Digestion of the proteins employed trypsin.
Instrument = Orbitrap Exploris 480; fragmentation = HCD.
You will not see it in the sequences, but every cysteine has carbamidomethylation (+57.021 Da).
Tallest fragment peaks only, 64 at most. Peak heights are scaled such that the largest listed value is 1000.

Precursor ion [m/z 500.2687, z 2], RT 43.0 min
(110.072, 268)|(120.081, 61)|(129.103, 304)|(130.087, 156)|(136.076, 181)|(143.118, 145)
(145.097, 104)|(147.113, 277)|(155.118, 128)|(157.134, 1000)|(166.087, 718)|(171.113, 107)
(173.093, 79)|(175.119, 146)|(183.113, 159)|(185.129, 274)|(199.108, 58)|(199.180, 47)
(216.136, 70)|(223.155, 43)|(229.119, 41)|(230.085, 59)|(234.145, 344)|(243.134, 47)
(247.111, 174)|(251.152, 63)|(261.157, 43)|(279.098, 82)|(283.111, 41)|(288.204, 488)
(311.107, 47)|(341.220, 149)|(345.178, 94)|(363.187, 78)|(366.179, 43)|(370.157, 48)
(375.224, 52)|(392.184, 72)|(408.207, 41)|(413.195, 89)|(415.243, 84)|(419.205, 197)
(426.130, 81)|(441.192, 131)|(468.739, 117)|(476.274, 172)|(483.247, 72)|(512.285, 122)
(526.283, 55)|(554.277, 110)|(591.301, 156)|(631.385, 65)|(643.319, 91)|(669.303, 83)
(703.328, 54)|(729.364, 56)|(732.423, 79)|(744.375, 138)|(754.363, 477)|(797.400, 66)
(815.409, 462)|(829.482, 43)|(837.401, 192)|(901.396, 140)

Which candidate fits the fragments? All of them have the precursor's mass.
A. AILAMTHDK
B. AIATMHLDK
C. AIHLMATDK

B, sequence AIATMHLDK. b and y ions matched: 4 for A, 8 for B and 5 for C.

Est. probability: 99%
Fragment annotation: y1 at 147.113; y3 at 375.224; y4 at 512.285; y5 at 643.319; y6 at 744.375; y7 at 815.409; y7^2 at 408.207; b2 at 185.129; y1-18 at 129.103; y1-17 at 130.087; y7-18 at 797.400; a2 at 157.134; internal-HLD at 366.179; internal-TMH at 370.157; internal-ATMH at 441.192; imm. H at 110.072
Looks chimeric with: VM[+15.9949]YDLESK, 2+, precursor 500.74. Ions: y2 at 234.145; b2 at 247.111; y3 at 363.187; y4 at 476.274; y5 at 591.301; y6 at 754.363; y7 at 901.396